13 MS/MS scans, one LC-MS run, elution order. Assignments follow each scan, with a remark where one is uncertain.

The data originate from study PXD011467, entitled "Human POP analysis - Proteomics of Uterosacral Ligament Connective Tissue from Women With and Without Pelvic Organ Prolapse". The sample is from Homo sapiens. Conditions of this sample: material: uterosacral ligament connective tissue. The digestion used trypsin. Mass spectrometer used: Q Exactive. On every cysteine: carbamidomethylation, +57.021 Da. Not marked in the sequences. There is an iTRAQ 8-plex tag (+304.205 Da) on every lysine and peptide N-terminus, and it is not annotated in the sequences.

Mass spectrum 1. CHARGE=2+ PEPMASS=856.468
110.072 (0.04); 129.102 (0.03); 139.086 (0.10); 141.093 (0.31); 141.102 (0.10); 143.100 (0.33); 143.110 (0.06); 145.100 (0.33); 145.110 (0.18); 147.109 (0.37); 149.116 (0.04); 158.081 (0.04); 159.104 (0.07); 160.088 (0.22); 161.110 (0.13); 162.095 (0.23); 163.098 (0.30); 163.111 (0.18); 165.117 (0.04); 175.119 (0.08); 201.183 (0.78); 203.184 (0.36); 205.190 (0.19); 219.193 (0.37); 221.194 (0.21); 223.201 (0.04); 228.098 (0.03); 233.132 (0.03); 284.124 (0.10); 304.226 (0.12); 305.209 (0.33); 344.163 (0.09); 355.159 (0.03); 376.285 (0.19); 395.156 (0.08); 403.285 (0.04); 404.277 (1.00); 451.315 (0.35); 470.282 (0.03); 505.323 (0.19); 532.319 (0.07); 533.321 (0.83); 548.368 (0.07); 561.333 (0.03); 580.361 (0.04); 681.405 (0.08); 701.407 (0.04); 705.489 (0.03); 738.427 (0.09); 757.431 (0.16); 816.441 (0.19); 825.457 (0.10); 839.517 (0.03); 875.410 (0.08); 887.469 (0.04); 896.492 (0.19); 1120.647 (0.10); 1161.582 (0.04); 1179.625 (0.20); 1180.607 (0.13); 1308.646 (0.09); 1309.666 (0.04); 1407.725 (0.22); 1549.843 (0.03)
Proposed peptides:
  VEPADASGTEK [very strong]
Stretches of unproven order: P3-A4
Assignments: PAD internal (284.124) | tag ion (305.209) | PADA internal (355.159) | a1 (376.285) | b1 (404.277) | y1 (451.315) | a2 (505.323) | b2 (533.321) | y2 (580.361) | y3 (681.405) | b4 (701.407) | y4 (738.427) | b5 (816.441) | y5 (825.457) | b6 (887.469) | y6 (896.492) | y9-18 (1161.582) | y9 (1179.625) | y10 (1308.646)

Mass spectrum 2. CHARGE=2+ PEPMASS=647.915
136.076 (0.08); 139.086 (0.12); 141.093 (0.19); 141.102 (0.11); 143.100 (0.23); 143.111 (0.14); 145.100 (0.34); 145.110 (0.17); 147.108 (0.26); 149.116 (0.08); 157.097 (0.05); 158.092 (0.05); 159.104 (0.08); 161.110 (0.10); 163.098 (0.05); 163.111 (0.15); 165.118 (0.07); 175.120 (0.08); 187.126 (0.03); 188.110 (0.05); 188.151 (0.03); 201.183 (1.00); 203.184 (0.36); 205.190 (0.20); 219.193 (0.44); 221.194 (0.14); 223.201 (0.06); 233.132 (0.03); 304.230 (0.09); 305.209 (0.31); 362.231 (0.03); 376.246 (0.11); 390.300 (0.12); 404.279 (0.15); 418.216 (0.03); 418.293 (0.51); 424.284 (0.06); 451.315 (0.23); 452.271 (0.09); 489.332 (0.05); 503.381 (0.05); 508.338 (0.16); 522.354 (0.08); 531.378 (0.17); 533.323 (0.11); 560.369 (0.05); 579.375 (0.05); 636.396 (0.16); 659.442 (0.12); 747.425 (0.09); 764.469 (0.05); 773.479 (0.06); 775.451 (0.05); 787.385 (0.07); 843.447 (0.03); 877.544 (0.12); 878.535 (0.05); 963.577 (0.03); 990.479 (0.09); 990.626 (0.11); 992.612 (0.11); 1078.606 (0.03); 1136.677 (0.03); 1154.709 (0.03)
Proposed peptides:
  ILQGGAK [very strong]
Stretches of unproven order: none
Assignments: tag ion (305.209) | a1 (390.300) | b1 (418.293) | y1 (451.315) | a2 (503.381) | y2 (522.354) | b2 (531.378) | y3 (579.375) | y4 (636.396) | b3 (659.442) | y5-17 (747.425) | y5 (764.469) | b5 (773.479) | y6 (877.544)

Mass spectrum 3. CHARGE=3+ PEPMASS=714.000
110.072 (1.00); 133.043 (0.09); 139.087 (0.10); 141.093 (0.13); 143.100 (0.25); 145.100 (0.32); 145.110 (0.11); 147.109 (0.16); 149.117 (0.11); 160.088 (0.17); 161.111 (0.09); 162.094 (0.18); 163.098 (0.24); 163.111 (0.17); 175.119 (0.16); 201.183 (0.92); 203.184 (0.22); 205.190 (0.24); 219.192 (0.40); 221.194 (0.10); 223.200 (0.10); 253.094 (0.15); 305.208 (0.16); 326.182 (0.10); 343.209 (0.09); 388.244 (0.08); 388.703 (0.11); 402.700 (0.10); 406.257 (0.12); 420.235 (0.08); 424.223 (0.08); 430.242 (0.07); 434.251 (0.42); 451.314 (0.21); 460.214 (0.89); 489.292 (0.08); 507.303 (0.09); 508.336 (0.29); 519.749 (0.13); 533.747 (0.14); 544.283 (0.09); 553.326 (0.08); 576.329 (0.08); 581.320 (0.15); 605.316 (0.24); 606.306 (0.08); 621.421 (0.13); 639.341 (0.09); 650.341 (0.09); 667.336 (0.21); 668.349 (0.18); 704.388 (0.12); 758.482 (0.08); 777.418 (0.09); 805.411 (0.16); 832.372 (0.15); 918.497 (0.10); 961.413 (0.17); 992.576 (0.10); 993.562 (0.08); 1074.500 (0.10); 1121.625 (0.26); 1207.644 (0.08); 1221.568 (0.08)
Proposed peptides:
  TTCHDFLECQNSPAR [very strong]
Stretches of unproven order: C9-Q10, P13-A14
Assignments: imm(H) (110.072) | imm(C(cam)) (133.043) | y1 (175.119) | y3-17 (326.182) | y3 (343.209) | b4^2+ (402.700) | b1 (406.257) | y4 (430.242) | b5^2+ (460.214) | b2-18 (489.292) | b2 (507.303) | b6^2+ (533.747) | y5 (544.283) | a3 (639.341) | b3 (667.336) | y7 (832.372) | y8 (961.413) | y9 (1074.500) | y10 (1221.568)
Probable second peptide in the scan: EFSHLGK (2+, m/z 713.41): y1 (451.314) | y2 (508.336) | b2 (581.320) | y3 (621.421) | y4 (758.482) | b4 (805.411) | b5 (918.497) | y6 (992.576)

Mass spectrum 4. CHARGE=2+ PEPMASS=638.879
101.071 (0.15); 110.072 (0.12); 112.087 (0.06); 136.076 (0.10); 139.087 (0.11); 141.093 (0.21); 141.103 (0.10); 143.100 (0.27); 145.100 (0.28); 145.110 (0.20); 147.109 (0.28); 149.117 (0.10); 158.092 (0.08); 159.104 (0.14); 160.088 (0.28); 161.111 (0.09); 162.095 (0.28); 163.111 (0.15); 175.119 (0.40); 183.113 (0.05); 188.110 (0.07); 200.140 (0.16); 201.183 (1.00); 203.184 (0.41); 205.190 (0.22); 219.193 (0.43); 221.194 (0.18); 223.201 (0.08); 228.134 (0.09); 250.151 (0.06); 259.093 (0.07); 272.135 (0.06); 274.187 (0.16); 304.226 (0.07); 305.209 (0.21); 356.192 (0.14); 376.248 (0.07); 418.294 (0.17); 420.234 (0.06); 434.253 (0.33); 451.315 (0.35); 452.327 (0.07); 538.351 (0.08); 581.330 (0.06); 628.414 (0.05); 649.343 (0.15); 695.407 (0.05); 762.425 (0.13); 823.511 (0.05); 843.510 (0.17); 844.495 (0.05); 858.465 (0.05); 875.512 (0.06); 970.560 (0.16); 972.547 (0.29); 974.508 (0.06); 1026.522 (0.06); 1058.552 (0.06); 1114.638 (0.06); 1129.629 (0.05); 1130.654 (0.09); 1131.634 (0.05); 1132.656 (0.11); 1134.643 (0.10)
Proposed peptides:
  ESQLLLNR [strong]
Stretches of unproven order: S2-Q3, L6-N7
Assignments: imm(Q) (101.071) | imm(R-17) (112.087) | y1-17 (158.092) | y1 (175.119) | y2-17 (272.135) | tag ion (305.209) | b1 (434.253) | y5 (628.414) | b3 (649.343) | b4 (762.425) | y7 (843.510) | b5 (875.512)

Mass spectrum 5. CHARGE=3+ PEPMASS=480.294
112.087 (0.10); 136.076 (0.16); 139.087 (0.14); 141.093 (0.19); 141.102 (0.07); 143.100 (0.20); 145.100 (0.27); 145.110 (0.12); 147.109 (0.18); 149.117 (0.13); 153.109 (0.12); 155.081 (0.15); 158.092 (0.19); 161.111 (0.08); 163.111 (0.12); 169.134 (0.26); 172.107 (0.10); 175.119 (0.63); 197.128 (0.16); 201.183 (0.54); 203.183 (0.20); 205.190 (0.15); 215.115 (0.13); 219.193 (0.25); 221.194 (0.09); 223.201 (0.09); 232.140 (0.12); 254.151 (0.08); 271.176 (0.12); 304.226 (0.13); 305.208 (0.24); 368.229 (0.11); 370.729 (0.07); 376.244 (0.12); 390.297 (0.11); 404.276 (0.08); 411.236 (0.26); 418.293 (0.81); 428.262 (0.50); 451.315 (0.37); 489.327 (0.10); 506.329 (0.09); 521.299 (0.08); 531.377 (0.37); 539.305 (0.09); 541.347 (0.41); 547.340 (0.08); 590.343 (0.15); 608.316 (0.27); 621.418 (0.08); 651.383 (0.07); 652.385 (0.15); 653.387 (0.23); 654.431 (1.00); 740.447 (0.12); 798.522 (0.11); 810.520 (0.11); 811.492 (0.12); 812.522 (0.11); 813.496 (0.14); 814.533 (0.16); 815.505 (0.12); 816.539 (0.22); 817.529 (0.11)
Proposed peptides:
  STDLPGLK [weak]
Assignments: y1 (451.315) | b3 (608.316) | y3 (621.418) | y5-17 (814.533)

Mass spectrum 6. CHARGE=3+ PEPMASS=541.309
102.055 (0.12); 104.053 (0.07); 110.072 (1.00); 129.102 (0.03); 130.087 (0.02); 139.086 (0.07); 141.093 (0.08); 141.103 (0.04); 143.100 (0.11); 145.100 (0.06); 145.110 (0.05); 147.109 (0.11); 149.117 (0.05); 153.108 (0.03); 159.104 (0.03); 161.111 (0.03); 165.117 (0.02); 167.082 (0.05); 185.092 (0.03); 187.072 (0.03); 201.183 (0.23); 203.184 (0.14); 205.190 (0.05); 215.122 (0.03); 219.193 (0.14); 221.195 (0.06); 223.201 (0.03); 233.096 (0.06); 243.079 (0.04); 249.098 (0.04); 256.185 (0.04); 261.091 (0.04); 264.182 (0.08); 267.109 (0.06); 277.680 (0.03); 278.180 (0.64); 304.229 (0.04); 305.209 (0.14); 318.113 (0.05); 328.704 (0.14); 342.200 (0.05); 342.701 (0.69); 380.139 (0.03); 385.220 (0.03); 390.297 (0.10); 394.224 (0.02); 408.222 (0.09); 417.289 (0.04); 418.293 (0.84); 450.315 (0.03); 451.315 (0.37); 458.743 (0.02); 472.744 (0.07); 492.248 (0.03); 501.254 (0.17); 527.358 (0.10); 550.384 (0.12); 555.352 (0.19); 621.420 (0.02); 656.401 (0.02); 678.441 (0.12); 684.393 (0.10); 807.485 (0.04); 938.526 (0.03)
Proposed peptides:
  LHEMEGAVK [very strong]
Stretches of unproven order: none
Assignments: imm(E) (102.055) | imm(M) (104.053) | imm(H) (110.072) | EG internal (187.072) | EM-28 internal (233.096) | EM-18 internal (243.079) | HE-18 internal (249.098) | EM internal (261.091) | HE internal (267.109) | b2^2+ (278.180) | tag ion (305.209) | b3^2+ (342.701) | a1 (390.297) | b4^2+ (408.222) | b1 (418.293) | y1 (451.315) | b5^2+ (472.744) | b6-18^2+ (492.248) | b6^2+ (501.254) | a2 (527.358) | y2 (550.384) | b2 (555.352) | y3 (621.420) | a3 (656.401) | y4 (678.441) | b3 (684.393) | y5 (807.485) | y6 (938.526)

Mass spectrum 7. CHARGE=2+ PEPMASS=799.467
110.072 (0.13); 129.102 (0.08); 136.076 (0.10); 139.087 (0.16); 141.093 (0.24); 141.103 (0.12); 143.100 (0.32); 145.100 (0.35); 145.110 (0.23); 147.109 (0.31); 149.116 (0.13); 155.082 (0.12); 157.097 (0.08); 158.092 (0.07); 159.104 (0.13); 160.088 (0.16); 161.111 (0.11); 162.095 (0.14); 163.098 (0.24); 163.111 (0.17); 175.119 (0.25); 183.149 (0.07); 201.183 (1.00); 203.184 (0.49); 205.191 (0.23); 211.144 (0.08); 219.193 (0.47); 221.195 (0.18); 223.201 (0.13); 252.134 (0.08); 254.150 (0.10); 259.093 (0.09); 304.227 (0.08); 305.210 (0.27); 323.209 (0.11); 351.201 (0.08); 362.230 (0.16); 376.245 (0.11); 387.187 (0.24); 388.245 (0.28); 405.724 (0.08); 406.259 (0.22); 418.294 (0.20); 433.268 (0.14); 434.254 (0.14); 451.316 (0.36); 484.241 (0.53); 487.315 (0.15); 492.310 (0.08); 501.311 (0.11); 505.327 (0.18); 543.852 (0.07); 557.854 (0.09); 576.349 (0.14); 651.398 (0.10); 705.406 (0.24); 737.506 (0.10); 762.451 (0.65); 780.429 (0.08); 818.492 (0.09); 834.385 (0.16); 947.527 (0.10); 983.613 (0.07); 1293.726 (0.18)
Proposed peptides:
  TVAELEAEK [strong]
Stretches of unproven order: A3-E4, A7-E8
Assignments: tag ion (305.210) | b1 (406.259) | y1 (451.316) | b2-18 (487.315) | b2 (505.327) | y3 (651.398) | b4 (705.406) | y4 (780.429) | b5 (818.492) | b6 (947.527)

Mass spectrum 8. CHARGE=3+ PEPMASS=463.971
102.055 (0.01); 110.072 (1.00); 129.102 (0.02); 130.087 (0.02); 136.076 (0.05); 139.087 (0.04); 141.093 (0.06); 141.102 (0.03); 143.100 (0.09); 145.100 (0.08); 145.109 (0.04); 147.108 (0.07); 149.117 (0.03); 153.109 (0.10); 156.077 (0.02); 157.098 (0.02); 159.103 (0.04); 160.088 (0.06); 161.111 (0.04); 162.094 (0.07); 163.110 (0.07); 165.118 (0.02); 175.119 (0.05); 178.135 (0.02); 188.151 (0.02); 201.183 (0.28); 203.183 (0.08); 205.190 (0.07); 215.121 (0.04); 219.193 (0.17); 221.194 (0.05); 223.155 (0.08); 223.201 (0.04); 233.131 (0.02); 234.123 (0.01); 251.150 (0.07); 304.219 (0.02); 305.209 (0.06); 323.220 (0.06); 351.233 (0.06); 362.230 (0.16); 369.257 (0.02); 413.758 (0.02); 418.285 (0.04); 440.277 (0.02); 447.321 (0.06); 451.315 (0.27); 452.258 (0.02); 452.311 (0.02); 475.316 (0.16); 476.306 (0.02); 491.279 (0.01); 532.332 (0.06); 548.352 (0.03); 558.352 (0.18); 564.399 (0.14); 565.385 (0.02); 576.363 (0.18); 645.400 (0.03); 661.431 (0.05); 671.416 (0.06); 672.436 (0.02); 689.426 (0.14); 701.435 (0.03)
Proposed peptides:
  GLTLHLK [very strong]
Stretches of unproven order: none
Assignments: imm(H) (110.072) | LH-28 internal (223.155) | LH internal (251.150) | tag ion (305.209) | y3^2+ (351.233) | b1 (362.230) | b5^2+ (413.758) | a2 (447.321) | y1 (451.315) | b2 (475.316) | b3-18 (558.352) | y2 (564.399) | b3 (576.363)

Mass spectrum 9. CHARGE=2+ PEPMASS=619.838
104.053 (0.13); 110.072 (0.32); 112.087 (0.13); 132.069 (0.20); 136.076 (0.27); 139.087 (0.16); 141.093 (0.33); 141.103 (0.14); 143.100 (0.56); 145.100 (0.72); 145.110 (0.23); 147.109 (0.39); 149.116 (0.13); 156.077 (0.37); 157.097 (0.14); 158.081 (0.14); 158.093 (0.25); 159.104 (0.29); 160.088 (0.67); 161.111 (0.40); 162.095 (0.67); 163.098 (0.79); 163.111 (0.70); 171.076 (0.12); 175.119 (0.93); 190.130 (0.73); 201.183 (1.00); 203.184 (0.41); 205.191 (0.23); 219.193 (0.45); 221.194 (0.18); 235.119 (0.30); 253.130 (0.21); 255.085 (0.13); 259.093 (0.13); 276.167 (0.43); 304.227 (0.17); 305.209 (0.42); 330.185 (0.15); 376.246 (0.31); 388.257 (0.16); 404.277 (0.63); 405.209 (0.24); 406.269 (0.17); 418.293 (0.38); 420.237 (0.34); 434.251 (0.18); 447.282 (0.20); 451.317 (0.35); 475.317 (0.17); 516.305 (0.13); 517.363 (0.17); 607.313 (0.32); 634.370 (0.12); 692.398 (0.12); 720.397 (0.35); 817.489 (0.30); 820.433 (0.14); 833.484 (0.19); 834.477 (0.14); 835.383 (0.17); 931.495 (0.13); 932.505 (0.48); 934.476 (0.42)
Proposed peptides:
  VAMIDETR [very strong]
Stretches of unproven order: M3-D5
Assignments: imm(M) (104.053) | imm(R-17) (112.087) | y1-17 (158.093) | y1 (175.119) | y2 (276.167) | b1 (404.277) | y3 (405.209) | b2 (475.317) | b5 (834.477) | y7 (835.383)

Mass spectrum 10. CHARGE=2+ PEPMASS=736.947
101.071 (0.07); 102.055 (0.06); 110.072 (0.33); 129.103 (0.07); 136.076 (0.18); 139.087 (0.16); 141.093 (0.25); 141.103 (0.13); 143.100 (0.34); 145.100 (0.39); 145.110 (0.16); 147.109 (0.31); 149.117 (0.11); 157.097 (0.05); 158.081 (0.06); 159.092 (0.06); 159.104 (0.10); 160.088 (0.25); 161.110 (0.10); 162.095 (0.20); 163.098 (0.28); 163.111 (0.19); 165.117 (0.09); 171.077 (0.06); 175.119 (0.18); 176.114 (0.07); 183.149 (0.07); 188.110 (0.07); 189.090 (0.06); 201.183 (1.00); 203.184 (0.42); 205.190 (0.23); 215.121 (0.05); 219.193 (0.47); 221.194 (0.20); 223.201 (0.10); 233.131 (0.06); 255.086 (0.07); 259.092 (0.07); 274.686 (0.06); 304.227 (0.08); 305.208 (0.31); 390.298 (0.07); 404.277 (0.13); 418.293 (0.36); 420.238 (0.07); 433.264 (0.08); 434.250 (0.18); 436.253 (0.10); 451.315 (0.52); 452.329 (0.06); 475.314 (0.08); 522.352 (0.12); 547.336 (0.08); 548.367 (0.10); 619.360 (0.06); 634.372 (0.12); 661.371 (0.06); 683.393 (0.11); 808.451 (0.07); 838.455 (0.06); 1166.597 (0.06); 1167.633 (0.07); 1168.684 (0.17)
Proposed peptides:
  ITDFGLAK [strong]
Stretches of unproven order: T2-D3, F4-G5
Assignments: tag ion (305.208) | a1 (390.298) | b1 (418.293) | y1 (451.315) | y2 (522.352) | b3 (634.372) | b5 (838.455)

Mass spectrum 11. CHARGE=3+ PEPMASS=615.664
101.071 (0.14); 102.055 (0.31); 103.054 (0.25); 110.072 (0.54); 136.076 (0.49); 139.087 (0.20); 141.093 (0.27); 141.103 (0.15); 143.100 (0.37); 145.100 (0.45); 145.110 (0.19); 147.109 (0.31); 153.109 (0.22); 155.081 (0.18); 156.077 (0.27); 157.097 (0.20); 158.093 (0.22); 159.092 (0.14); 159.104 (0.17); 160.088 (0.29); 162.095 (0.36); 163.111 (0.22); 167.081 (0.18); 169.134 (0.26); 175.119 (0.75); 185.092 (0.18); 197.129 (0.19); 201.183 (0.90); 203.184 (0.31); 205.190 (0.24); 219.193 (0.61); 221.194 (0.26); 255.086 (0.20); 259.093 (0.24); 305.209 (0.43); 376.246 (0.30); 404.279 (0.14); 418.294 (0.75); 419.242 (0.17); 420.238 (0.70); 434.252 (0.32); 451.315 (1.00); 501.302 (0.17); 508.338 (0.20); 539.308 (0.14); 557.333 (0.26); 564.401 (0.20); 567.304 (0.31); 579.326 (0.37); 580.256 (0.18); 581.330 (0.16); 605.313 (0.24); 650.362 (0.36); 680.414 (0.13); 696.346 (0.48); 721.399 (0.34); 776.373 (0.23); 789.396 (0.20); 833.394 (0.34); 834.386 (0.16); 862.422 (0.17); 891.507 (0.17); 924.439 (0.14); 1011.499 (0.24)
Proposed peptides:
  ANDTTFGLAAGVFTR [very strong]
Stretches of unproven order: N2-D3, T4-F6, G11-T14
Assignments: y1-17 (158.093) | y1 (175.119) | b1 (376.246) | y5 (579.326) | b3 (605.313) | y6 (650.362) | y7 (721.399) | b5-18 (789.396) | y9 (891.507) | b7 (1011.499)

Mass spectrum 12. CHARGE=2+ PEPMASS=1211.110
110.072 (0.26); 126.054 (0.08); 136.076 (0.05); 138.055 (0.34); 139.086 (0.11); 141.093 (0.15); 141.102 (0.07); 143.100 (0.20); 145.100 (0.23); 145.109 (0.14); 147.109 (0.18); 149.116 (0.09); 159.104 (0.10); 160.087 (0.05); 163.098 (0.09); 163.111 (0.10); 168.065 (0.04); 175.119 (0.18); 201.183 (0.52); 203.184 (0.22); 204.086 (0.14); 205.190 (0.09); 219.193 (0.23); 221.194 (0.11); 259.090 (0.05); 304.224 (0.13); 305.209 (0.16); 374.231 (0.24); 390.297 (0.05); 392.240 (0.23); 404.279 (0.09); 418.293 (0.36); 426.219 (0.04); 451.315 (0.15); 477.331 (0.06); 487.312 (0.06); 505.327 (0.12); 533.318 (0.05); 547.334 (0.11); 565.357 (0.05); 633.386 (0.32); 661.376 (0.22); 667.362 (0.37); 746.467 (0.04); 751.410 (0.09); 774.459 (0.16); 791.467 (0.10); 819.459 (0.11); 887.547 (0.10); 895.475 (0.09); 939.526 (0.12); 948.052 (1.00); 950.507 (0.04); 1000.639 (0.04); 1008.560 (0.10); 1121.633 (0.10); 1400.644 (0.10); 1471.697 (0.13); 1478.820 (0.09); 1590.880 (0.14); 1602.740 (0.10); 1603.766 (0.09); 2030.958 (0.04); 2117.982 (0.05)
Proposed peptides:
  SLQWMAGGTFTGEALQYTR [strong]
Stretches of unproven order: A6-E13, A14-T18
Assignments: imm(Y) (136.076) | y1 (175.119) | tag ion (305.209) | b1 (392.240) | a2 (477.331) | b2-18 (487.312) | b2 (505.327) | b3 (633.386) | y6 (751.410) | a4 (791.467) | b4 (819.459) | b5 (950.507) | y14 (1471.697) | y15 (1602.740)

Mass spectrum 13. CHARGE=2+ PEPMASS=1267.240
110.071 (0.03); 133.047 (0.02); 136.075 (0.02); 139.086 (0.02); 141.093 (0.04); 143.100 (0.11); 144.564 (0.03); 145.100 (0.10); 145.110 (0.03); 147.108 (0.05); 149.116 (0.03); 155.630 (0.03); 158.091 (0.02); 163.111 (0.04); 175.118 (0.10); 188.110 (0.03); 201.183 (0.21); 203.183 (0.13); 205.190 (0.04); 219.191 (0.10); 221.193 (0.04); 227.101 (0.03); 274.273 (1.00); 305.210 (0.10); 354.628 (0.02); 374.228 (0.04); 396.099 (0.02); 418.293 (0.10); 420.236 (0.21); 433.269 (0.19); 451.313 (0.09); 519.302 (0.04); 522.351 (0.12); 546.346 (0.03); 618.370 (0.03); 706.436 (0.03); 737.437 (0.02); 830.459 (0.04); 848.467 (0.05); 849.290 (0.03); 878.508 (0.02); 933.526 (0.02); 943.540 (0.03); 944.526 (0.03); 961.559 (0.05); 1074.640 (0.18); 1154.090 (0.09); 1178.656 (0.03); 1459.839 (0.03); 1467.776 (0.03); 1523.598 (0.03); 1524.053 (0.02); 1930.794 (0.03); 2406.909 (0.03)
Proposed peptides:
  QLSQSLLPAIVELAEDAK [strong]
Stretches of unproven order: S3-S5, P8-I10, V11-D16
Assignments: tag ion (305.210) | b1 (433.269) | y1 (451.313) | y2 (522.351) | b2 (546.346) | b5-18 (830.459) | b5 (848.467) | y14-17^2+ (878.508) | y6-17 (933.526) | b6-18 (943.540) | b6-17 (944.526) | b6 (961.559) | b7 (1074.640) | y8 (1178.656) | y11 (1459.839)